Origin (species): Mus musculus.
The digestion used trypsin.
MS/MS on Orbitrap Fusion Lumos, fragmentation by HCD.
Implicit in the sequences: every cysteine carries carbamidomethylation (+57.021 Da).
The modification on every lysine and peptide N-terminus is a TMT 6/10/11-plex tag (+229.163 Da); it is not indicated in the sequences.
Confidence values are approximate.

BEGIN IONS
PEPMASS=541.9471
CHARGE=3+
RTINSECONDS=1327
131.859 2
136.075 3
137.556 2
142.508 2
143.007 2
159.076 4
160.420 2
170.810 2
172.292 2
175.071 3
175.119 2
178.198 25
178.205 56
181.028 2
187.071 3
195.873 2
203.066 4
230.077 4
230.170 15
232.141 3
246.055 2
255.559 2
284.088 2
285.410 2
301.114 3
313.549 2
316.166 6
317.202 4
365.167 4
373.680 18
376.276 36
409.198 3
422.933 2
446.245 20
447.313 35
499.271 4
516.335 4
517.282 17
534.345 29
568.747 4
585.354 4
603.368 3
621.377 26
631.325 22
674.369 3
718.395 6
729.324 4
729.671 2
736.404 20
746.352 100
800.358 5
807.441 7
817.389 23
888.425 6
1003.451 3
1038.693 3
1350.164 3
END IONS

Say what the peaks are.
| m/z | ion |
|---|---|
| 376.276 | y1 |
| 447.313 | y2 |
| 534.345 | y3 |
| 621.377 | y4 |
| 736.404 | y5 |
| 807.441 | y6 |
| 317.202 | b1 |
| 446.245 | b2 |
| 517.282 | b3 |
| 631.325 | b4 |
| 746.352 | b5 |
| 817.389 | b6 |
| 888.425 | b7 |
| 1003.451 | b8 |
| 516.335 | y3-H2O |
| 603.368 | y4-H2O |
| 718.395 | y5-H2O |
| 499.271 | b3-H2O |
| 729.324 | b5-NH3 |
| 800.358 | b6-NH3 |
| 159.076 | SA internal |
| 175.071 | SS internal |
| 187.071 | DA internal |
| 203.066 | DS internal |
| 230.077 | ND internal |
| 301.114 | AND internal |
| 230.170 | whole tag |

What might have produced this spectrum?
SEANDAADSSAK (firm)

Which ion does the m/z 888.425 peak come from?
m/z 888.425 represents b7, namely the first 7 residues (SEANDAA), charge 1+.